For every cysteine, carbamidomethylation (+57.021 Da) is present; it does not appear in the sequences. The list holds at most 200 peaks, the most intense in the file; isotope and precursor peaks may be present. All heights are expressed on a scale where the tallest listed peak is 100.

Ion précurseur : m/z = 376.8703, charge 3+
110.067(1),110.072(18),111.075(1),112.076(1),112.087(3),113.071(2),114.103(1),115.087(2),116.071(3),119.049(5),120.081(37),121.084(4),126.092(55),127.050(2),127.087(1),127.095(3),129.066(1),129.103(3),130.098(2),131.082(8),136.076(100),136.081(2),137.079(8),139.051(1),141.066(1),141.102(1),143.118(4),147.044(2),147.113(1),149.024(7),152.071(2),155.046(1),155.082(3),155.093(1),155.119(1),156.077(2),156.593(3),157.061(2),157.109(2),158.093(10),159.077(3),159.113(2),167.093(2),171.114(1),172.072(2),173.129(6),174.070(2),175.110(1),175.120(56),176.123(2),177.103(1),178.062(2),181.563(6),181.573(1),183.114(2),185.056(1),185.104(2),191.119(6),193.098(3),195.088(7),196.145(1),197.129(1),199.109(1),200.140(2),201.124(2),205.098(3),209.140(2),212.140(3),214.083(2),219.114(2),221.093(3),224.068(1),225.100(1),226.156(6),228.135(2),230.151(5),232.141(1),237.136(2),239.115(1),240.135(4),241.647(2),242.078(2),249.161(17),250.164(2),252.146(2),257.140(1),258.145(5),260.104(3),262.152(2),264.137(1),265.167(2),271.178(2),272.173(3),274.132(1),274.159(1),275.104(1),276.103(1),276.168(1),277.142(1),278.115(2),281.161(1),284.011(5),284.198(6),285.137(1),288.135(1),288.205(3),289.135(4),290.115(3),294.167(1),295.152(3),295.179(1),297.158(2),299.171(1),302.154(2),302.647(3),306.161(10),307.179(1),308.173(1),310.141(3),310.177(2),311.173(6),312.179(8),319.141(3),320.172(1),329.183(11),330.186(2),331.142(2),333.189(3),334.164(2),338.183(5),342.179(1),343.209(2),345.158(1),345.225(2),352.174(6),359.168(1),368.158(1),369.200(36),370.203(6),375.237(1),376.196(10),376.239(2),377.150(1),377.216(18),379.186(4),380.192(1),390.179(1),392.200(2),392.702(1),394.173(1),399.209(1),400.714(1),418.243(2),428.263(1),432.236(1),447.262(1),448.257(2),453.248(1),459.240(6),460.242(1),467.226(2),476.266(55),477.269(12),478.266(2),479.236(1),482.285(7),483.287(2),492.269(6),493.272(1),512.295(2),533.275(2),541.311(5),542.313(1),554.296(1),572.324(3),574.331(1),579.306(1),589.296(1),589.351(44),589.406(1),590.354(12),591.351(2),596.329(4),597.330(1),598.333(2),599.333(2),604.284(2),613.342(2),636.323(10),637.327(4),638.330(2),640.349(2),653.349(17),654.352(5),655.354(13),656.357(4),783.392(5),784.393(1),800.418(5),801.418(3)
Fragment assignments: immonium H at 110.07 | immonium H isotope at 111.08 | immonium R-17 at 112.09 | immonium F at 120.08 | immonium F isotope at 121.08 | immonium K(ac)-17 at 126.09 | immonium K(ac)-17 isotope at 127.10 | a1 at 143.12 | y2^2 at 156.59 | y1-18 at 157.11 | y1-17 at 158.09 | y1 at 175.12 | y1 isotope at 176.12 | y3^2 at 185.10 | a2 at 230.15 | b2-18 at 240.14 | y4^2 at 241.65 | b2 at 258.15 | y2-18 at 294.17 | y2-17 at 295.15 | int IGH at 308.17 | b3-18 at 311.17 | y2 at 312.18 | int FGN at 319.14 | b3 at 329.18 | b3 isotope at 330.19 | int GNIG at 342.18 | y3-17 at 352.17 | y3 at 369.20 | y3 isotope at 370.20 | int AFGN at 390.18 | y7-17^2 at 392.20 | y7-17^2 isotope at 392.70 | y7^2 at 400.71 | y4 at 482.29 | y4 isotope at 483.29 | b5 at 533.28 | y5-17 at 579.31 | y5 at 596.33 | y5 isotope at 597.33 | y6-17 at 636.32 | y6-17 isotope at 637.33 | y6-17 2nd isotope at 638.33 | y6 at 653.35 | y6 isotope at 654.35 | y7-17 at 783.39 | y7-17 isotope at 784.39 | y7 at 800.42 | y7 isotope at 801.42
What it could be: {"K(+42.01)SAFGNIGHR": "firm, 99%"}
Monoisotopic mass: 1127.5836 Da
Explained intensity: 38%
Bonds covered: 8 of 9
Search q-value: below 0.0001
Protein match: Suppressor of yeast profilin deletion (SYP1, P25623)
Protein's organism: Saccharomyces cerevisiae
Neutral mass: 1127.589 Da

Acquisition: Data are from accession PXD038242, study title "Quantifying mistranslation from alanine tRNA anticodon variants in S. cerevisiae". Sample species: Saccharomyces cerevisiae. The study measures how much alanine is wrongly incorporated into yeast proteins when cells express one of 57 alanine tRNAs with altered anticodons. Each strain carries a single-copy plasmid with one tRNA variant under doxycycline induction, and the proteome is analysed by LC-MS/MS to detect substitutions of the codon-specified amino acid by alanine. Peptides were produced with trypsin as the protease. The mass spectrometer used was Orbitrap Eclipse, with HCD as the fragmentation method.